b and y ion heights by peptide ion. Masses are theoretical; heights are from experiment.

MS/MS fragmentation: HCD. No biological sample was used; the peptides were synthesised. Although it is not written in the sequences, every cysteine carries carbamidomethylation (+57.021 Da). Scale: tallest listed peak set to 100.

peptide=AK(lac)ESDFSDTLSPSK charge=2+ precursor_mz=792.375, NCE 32
147.113	51 = y1
234.145	16 = y2
272.160	100 = b2
331.198	56 = y3
401.203	40 = b3
418.230	41 = y4
488.235	5 = b4
527.222	3 = b9++
531.314	11 = y5
592.278	4 = y11++
632.361	18 = y6
719.323	5 = b13++
834.420	22 = y8
981.489	21 = y9
1096.516	19 = y10
1183.548	36 = y11
1312.590	37 = y12

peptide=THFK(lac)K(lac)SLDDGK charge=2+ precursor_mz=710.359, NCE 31
147.113	24 = y1
204.134	55 = y2
239.114	100 = b2
319.161	26 = y3
386.182	25 = b3
393.711	6 = b5++
434.188	23 = y4
437.227	1 = b6++
547.272	6 = y5
551.282	1 = b8++
586.298	18 = b4
608.796	1 = b9++
634.304	20 = y6
659.836	23 = y10++
786.414	11 = b5
834.420	22 = y7
873.446	4 = b6
1034.536	34 = y8
1101.557	9 = b8
1181.605	72 = y9
1216.584	12 = b9
1273.606	2 = b10

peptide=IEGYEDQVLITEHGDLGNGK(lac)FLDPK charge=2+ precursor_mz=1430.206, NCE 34
147.113	16 = y1
243.134	9 = b2
244.166	100 = y2
300.155	11 = b3
707.288	10 = b6
934.415	10 = b8
1699.781	9 = b15
1699.829	9 = y15

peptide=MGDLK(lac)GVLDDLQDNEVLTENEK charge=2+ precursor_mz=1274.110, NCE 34
147.113	24 = y1
304.096	100 = b3
390.198	40 = y3
417.180	18 = b4
519.241	19 = y4
617.296	24 = b5
620.289	75 = y5
733.373	55 = y6
832.441	34 = y7
1075.527	28 = y9
1190.554	43 = y10
1318.612	27 = y11
1661.750	29 = y14

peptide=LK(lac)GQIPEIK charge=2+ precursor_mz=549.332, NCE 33
147.113	16 = y1
260.197	28 = y2
314.207	27 = b2
371.229	9 = b3
389.239	2 = y3
486.292	100 = y4
492.790	12 = y8++
499.287	15 = b4
599.376	12 = y5
612.372	7 = b5
709.424	1 = b6
727.435	5 = y6
784.456	93 = y7
838.467	5 = b7
984.572	16 = y8

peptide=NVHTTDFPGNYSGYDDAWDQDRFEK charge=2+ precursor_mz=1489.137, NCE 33
351.178	85 = b3
452.225	37 = b4
668.300	100 = b6
822.410	45 = y6
1194.554	53 = y9

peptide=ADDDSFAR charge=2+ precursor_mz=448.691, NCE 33
175.119	46 = y1
187.071	100 = b2
246.156	7 = y2
298.145	3 = y5++
302.098	33 = b3
393.224	10 = y3

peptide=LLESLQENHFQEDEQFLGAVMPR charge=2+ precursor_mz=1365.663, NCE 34
175.119	52 = y1
227.175	55 = b2
272.172	100 = y2
403.212	64 = y3
443.250	32 = b4
502.281	24 = y4
573.318	26 = y5
630.339	88 = y6
743.423	44 = y7
813.435	15 = b7
890.492	51 = y8
959.449	20 = y16++
1018.550	52 = y9
1064.537	46 = b9
1088.000	15 = y18++
1147.593	98 = y10
1188.058	17 = y20++
1211.605	26 = b10
1262.620	49 = y11
1339.664	19 = b11
1391.662	48 = y12
1519.721	85 = y13
1583.734	16 = b13
1666.789	96 = y14
1803.848	39 = y15
1917.891	28 = y16

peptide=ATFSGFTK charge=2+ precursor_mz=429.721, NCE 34
147.113	48 = y1
173.092	30 = b2
248.160	69 = y2
270.145	4 = y5++
395.229	18 = y3
452.250	38 = y4
539.282	100 = y5
686.351	73 = y6
787.398	9 = y7

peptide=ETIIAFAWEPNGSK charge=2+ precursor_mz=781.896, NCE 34
147.113	2 = y1
231.098	14 = b2
234.145	2 = y2
291.166	7 = y3
344.182	17 = b3
405.209	4 = y4
457.266	5 = b4
502.262	100 = y5
528.303	2 = b5
631.305	14 = y6
675.371	1 = b6
746.408	1 = b7
817.384	22 = y7
888.421	25 = y8
1035.489	8 = y9
1106.526	33 = y10
1219.611	11 = y11
1332.695	1 = y12

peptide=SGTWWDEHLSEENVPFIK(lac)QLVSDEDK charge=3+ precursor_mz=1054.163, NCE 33
145.061	7 = b2
147.113	10 = y1
246.108	9 = b3
262.140	20 = y2
391.182	8 = y3
432.188	4 = b4
506.209	12 = y4
567.288	5 = y9++
593.241	56 = y5
600.259	4 = b10++
618.267	2 = b5
623.830	2 = y10++
664.781	4 = b11++
692.310	36 = y6
729.302	8 = b12++
733.294	3 = b6
745.891	47 = y12++
786.323	12 = b13++
805.394	36 = y7
835.858	6 = b14++
933.452	30 = y8
999.396	16 = b8
1112.480	25 = b9
1133.568	57 = y9
1199.512	10 = b10
1246.652	32 = y10
1328.554	12 = b11
1393.721	17 = y11
1457.597	18 = b12
1490.774	100 = y12
1571.640	29 = b13
1670.708	25 = b14

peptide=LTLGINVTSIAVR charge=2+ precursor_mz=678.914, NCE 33
175.119	30 = y1
215.139	31 = b2
345.224	6 = y3
385.245	10 = b4
458.309	5 = y4
545.341	17 = y5
646.388	57 = y6
745.457	24 = y7
859.500	100 = y8
972.584	16 = y9
1029.605	68 = y10
1142.689	31 = y11

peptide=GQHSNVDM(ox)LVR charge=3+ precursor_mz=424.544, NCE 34
175.119	100 = y1
186.087	4 = b2
274.187	31 = y2
312.148	8 = b6++
323.146	13 = b3
387.271	39 = y3
410.178	6 = b4
524.221	13 = b5
534.307	15 = y4
623.290	6 = b6
649.334	12 = y5
738.317	4 = b7

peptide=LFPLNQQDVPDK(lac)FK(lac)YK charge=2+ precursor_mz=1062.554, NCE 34
147.113	12 = y1
261.160	14 = b2
310.176	14 = y2
358.213	9 = b3
510.292	28 = y3
657.361	16 = y4
857.477	19 = y5
932.478	5 = y14++
972.504	4 = y6
1069.556	100 = y7
1168.625	19 = y8
1283.652	19 = y9
1411.710	11 = y10
1539.769	4 = y11
1653.812	6 = y12